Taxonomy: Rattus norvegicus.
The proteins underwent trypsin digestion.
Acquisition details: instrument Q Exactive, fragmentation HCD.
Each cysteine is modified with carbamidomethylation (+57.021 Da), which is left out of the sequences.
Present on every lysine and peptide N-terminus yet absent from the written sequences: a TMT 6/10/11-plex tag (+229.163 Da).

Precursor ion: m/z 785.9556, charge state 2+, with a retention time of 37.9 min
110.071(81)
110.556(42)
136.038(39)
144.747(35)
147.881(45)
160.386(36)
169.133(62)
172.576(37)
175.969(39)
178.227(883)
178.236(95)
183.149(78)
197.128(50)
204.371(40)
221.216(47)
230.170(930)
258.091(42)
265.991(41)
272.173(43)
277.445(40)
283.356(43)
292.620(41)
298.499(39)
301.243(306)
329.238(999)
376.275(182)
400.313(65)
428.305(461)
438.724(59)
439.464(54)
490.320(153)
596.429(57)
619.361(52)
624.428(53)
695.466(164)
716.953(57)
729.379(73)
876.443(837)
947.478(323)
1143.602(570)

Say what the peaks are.
internal VP-CO = 169.133, internal VP = 197.128, tag ion = 230.170, internal PC = 258.091, a1 = 301.243, b1 = 329.238, y1 = 376.275, a2 = 400.313, b2 = 428.305, y5²⁺ = 438.724, y2 = 490.320, a4 = 596.429, y3 = 619.361, b4 = 624.428, b5 = 695.466, y5 = 876.443, y6 = 947.478, y8 = 1143.602

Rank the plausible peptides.
VVPVAPCENK 99%

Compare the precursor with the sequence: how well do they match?
With a calculated m/z of 785.9550, the error comes to +0.8 ppm.

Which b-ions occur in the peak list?
b1, b2, b4 and b5.

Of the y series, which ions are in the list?
y1, y2, y3, y5, y6 and y8.